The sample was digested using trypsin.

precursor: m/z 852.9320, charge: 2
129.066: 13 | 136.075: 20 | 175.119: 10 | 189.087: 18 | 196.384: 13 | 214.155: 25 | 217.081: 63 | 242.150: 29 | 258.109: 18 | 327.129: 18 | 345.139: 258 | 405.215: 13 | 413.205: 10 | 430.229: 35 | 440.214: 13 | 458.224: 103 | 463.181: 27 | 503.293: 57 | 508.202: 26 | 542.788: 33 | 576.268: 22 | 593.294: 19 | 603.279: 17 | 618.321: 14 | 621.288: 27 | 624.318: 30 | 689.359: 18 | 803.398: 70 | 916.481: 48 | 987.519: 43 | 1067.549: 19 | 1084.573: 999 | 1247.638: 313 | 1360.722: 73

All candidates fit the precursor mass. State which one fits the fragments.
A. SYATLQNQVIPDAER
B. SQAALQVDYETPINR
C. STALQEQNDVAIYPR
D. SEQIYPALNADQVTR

Choice D, SEQIYPALNADQVTR. Matched b and y ion counts: 1 for A, 1 for B, 2 for C and 16 for D.

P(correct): 99%
Peak assignments: 136.08 [Y immonium], 175.12 [y1], 189.09 [a2], 214.16 [internal-QI-CO], 217.08 [b2], 242.15 [internal-QI], 258.11 [internal-EQ], 327.13 [b3-H2O], 345.14 [b3], 405.22 [internal-QIY], 430.23 [a4], 440.21 [b4-H2O], 458.22 [b4], 503.29 [y4], 542.79 [y10 2+], 593.29 [a5], 603.28 [b5-H2O], 618.32 [y5], 621.29 [b5], 624.32 [y11 2+], 689.36 [y6], 803.40 [y7], 916.48 [y8], 987.52 [y9], 1067.55 [y10-NH3], 1084.57 [y10], 1247.64 [y11], 1360.72 [y12]